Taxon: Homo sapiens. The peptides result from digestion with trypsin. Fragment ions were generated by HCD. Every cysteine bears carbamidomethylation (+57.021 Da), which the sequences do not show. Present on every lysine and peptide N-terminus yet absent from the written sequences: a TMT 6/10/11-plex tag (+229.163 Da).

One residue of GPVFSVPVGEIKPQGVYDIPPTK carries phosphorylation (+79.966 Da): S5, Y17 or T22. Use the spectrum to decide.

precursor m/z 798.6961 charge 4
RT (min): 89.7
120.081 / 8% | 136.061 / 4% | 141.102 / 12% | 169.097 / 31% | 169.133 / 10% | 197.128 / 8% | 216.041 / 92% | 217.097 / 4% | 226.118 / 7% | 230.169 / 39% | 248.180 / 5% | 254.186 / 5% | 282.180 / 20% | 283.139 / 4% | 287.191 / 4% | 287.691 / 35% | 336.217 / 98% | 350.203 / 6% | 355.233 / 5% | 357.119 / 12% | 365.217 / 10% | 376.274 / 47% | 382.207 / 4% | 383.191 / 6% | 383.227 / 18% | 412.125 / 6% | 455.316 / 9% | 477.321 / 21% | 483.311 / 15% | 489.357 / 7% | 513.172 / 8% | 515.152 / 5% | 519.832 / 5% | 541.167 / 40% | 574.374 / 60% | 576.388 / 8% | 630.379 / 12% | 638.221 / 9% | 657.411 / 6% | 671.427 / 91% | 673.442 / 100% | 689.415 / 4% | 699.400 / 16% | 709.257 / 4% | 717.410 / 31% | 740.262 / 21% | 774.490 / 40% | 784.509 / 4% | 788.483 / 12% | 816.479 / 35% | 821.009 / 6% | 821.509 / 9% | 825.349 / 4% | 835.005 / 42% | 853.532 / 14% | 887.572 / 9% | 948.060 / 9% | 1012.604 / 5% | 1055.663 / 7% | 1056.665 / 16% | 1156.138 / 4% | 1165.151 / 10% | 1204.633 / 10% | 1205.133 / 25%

The modification lies on Y17, hence GPVFSVPVGEIKPQGVY(+79.97)DIPPTK. ion(s): y4^2 at 336.217, y3 at 574.374 and y4 at 671.427 | fits: Y17 | does not fit: T22. What is seen for b5 at 717.410, b6 at 816.479 and b12^2 at 835.005 fits Y17 and does not fit S5.

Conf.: 99%
Assigned peaks: y1 = 376.274, y2 = 477.321, y3 = 574.374, y3^2 = 287.691, y4 = 671.427, y4^2 = 336.217, y5 = 784.509, b1 = 287.191, b3 = 483.311, b4 = 630.379, b5 = 717.410, b6 = 816.479, b8 = 1012.604, b12^2 = 835.005, b18^2 = 1204.633, b5-18 = 699.400, a3 = 455.316, a5 = 689.415, a6 = 788.483, internal-PV-28 = 169.133, internal-PV = 197.128, internal-PQ = 226.118, internal-PQG = 283.139, internal-PQGV = 382.207, internal-PVGE = 383.191, internal-SVPV = 383.227, internal-GVY(+79.97)D = 515.152, internal-GEIK = 657.411, internal-PQGVY(+79.97)D = 740.262, internal-PVGEIK = 853.532, imm F = 120.081, imm Y(ph) = 216.041, tag ion = 230.169, b18^2 isotope = 1205.133